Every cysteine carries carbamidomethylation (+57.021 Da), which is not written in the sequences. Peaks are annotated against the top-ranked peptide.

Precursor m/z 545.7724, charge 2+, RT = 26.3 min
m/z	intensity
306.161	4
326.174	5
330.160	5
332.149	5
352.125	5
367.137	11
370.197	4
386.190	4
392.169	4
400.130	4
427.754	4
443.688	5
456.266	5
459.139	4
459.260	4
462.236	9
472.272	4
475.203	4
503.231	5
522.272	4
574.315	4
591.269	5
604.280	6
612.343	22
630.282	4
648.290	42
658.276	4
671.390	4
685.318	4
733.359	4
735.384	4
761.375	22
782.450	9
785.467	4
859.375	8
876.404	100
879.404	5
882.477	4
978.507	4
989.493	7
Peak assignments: 330.16 (b3); 462.24 (y4); 591.27 (y5); 630.28 (y6-H2O); 648.29 (y6); 761.38 (y7); 859.38 (y8-NH3); 876.40 (y8); 989.49 (y9)
Top candidate: TIDLGEGETR (firm, 99%)
Modifications: none; Calculated monoisotopic mass: 1089.5302 Da; Precursor mass error: +0.0 ppm; Explained intensity: 55%; Backbone bonds with an ion: 6 of 9; Precursor neutral mass: 1089.530 Da

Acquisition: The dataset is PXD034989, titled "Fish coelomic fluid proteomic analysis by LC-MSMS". The proteins underwent trypsin digestion. The mass spectrometer was timsTOF Pro.